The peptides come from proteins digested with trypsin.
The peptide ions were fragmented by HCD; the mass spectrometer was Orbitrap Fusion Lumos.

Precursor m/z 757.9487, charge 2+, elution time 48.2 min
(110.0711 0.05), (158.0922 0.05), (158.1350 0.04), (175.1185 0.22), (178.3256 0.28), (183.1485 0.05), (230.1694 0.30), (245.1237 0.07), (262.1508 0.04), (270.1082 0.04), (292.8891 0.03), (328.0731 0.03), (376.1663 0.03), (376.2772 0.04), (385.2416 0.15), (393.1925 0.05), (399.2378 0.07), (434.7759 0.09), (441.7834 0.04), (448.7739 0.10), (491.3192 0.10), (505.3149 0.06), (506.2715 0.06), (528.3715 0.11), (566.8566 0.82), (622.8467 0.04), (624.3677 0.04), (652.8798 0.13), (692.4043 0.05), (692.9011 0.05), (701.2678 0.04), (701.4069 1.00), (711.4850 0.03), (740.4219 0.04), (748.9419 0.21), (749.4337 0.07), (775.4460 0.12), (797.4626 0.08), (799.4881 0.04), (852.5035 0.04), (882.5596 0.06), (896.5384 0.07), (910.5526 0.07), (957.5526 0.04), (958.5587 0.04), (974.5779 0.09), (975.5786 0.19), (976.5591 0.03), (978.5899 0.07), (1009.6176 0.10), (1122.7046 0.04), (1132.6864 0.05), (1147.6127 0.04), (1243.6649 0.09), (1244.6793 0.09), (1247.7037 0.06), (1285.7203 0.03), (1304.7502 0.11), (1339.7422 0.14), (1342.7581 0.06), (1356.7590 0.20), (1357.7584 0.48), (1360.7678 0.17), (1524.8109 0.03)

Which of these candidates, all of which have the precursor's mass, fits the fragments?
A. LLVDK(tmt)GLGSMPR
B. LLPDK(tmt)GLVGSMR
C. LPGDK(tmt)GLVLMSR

Answer: C, LPGDK(tmt)GLVLMSR. Matched b and y fragment ions: 2 for A, 4 for B and 16 for C.

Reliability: firm
Peak assignments: 158.0922 -> y1-NH3, 175.1185 -> y1, 183.1485 -> a2, 230.1694 -> cleaved tag, 245.1237 -> y2-NH3, 262.1508 -> y2, 270.1082 -> int PGD, 376.1663 -> y3-NH3, 393.1925 -> y3, 399.2378 -> b6(2+), 505.3149 -> b8(2+), 506.2715 -> y4, 528.3715 -> int K(tmt)GL, 566.8566 -> y8(2+), 624.3677 -> y9(2+), 652.8798 -> y10(2+), 692.4043 -> y11-H2O(2+), 692.9011 -> y11-NH3(2+), 701.4069 -> y11(2+), 748.9419 -> precursor-H2O(2+), 749.4337 -> precursor-NH3(2+), 775.4460 -> y7, 797.4626 -> b6, 882.5596 -> a7, 910.5526 -> b7, 1009.6176 -> b8, 1122.7046 -> b9, 1304.7502 -> y10